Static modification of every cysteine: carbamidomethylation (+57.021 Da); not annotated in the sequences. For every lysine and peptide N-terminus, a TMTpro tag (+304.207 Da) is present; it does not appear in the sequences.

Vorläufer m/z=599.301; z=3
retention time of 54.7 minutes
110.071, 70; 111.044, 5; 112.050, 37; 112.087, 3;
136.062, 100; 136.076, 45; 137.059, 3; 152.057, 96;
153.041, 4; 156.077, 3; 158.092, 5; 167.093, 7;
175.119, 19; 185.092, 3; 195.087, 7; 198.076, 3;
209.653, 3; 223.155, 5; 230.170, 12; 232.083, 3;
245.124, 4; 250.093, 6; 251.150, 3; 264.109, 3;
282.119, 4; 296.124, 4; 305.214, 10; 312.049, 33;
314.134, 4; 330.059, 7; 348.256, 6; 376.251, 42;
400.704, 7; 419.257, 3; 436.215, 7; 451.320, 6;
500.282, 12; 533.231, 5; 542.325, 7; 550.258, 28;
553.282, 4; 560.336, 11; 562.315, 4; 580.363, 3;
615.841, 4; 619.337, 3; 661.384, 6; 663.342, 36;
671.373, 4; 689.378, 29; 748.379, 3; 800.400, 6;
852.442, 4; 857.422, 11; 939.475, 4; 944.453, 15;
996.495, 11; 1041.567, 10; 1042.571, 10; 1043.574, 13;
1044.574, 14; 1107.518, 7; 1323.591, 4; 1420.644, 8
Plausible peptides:
1. APSEYSGHLNSSSR	near certain
Explained intensity: 53%
Bonds covered: 11 of 13
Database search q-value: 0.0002
Protein: Isoform 4 of Leucine-rich repeat flightless-interacting protein 1 (LRRFIP1, Q32MZ4-4)
Location: 185-198
Precursor neutral mass: 1794.881 Da
Peak identities: 175.12: y1, 436.22: y4, 550.26: y5, 663.34: y6, 800.40: y7, 400.70: y7^2, 857.42: y8, 944.45: y9, 1107.52: y10, 1323.59: y12, 1420.64: y13, 376.25: b1, 560.34: b3, 689.38: b4, 852.44: b5, 939.48: b6, 996.50: b7, 158.09: y1-NH3, 245.12: y2-NH3, 533.23: y5-NH3, 542.33: b3-H2O, 671.37: b4-H2O, 348.26: a1, 661.38: a4, 167.09: internal-GH-CO, 185.09: internal-PS, 195.09: internal-GH, 223.16: internal-HL-CO, 251.15: internal-HL, 264.11: internal-SGH-H2O, 282.12: internal-SGH, 296.12: internal-PSE-H2O, 314.13: internal-PSE, 110.07: imm. H, 112.09: imm. R-NH3, 136.08: imm. Y, 305.21: cleaved tag

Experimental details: Organism(s): Homo sapiens. Protease: trypsin. Acquisition details: instrument Orbitrap Exploris 480, fragmentation HCD.